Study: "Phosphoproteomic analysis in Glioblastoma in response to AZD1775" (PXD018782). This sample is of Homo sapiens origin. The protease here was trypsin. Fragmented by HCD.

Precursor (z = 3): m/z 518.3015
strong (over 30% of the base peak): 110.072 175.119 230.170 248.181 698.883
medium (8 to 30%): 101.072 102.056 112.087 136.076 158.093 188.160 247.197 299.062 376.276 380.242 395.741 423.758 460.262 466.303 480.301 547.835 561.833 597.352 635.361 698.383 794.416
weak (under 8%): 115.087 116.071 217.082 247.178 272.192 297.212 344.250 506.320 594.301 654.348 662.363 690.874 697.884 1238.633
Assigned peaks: imm. Q (101.072) | imm. R-NH3 (112.087) | imm. Y (136.076) | y1-NH3+ (158.093) | y1+ (175.119) | whole tag (230.170) | b3++ (380.242) | b4++ (423.758) | b5++ (480.301) | b6++ (561.833) | y5+ (594.301) | b7++ (597.352) | y7+ (794.416)
Best hit: (+229.16)-GK(+229.16)DSLYAQGR - 99%
Share of listed intensity explained: 43% | Bonds covered: 6 of 9 | Protein: Ribosomal protein eL42-like (RPL36AL, Q969Q0)